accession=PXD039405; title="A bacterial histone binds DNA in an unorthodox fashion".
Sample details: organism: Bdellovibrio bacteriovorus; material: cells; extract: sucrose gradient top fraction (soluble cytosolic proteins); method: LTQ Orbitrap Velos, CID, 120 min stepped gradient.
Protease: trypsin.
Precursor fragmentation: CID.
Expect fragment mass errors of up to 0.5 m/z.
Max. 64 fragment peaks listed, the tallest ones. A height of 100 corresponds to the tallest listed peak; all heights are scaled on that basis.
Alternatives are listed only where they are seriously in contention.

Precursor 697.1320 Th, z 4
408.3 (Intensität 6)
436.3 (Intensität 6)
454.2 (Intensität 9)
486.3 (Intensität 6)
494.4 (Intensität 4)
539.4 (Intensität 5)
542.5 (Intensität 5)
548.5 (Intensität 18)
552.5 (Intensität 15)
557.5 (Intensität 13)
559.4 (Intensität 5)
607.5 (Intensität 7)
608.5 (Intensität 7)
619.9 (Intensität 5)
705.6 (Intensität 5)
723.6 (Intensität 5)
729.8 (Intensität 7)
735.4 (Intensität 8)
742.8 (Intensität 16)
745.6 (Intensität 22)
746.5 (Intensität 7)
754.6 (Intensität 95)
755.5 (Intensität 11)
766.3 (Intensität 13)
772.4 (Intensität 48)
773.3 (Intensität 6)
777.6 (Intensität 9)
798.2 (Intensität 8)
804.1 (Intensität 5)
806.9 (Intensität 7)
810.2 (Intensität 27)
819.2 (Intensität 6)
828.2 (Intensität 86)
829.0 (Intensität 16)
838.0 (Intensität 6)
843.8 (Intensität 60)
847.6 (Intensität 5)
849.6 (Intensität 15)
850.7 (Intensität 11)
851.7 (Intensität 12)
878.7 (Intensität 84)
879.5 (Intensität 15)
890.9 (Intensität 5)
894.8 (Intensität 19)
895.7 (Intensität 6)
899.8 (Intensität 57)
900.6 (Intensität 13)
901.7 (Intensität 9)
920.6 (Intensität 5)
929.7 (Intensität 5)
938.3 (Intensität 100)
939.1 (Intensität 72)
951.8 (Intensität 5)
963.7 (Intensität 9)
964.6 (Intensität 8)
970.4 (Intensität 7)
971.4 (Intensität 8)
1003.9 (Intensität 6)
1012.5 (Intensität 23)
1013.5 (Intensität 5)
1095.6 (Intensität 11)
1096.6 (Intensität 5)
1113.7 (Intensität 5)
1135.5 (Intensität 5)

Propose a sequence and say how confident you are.
EQTIKYPGLTFESPVFVNGAIHLPK
Estimated probability: 0.99
Also possible: none in contention

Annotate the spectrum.
- y(14)^2, 754.6
- y(15)^2, 828.2
- y(16)^2, 878.7
- y(23)^3, 843.8
- y(21)^3, 772.4
- y(22)^3, 810.2
- b(9)-H2O or y(19)^2, 1012.5
- y(14)-H2O^2 or b(6)-H2O, 745.6
- y(10)^2, 548.5
- y(8), 849.6
- y(15)^3, 552.5
- y(10), 1095.6
- y(18)^2, 963.7
- b(4)-H2O, 454.2
- y(5), 607.5
- y(10) M+1, 1096.6
- b(10)-H2O, 1113.7
- y(4), 494.4